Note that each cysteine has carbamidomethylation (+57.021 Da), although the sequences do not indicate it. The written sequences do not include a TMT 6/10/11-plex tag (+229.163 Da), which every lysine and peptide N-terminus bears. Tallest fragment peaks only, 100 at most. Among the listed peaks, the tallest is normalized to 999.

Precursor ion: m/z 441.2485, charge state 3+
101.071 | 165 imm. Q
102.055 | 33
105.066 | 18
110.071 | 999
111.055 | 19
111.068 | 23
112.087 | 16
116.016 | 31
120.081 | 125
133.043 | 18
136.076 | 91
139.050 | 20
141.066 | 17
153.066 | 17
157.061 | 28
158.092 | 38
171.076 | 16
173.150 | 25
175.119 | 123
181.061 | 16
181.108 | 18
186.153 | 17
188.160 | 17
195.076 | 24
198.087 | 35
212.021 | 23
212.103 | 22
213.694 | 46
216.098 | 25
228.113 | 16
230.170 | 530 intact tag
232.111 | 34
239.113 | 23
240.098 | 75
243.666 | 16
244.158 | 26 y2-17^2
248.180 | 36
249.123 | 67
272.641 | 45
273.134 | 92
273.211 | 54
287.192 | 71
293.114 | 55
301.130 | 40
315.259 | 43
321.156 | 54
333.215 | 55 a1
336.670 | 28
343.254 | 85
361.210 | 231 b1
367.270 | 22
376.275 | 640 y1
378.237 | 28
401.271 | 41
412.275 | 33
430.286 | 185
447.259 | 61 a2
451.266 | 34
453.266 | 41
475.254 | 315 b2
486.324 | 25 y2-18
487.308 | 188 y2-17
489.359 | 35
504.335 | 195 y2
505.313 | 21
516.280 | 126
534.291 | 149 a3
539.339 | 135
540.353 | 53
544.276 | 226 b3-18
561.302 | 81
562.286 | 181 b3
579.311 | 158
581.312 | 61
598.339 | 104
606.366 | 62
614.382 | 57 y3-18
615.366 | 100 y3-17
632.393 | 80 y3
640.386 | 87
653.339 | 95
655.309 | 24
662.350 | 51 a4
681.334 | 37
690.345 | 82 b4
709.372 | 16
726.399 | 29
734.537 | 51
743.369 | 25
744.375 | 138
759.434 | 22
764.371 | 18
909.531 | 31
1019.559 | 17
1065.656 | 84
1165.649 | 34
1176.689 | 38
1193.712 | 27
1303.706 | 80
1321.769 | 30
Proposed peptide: MNSQQQK
Confidence: near certain, 99%
Molecular formula: C49[13C]8H98N14[15N]2O17S
Theoretical neutral mass: 1320.7226 Da
Intensity explained: 41%
Source protein: Cornifin-A (SPRR1A, P35321)
Residues: 1-7
Species: Homo sapiens
Measured neutral mass: 1320.724 Da
Order taken from the database: none

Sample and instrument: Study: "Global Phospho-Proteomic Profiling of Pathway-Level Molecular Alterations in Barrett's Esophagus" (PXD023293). organism=Homo sapiens. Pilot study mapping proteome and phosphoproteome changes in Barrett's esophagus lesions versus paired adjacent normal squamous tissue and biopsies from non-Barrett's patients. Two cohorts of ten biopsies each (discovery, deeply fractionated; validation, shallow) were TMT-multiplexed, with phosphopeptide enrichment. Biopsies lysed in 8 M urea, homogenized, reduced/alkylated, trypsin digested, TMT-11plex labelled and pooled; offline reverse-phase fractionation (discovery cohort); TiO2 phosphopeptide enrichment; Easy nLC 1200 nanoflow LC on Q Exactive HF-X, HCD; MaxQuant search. The digestion used trypsin. Run on Q Exactive HF-X. Processing: isotope clusters collapsed and converted to charge 1; other peaks left as measured.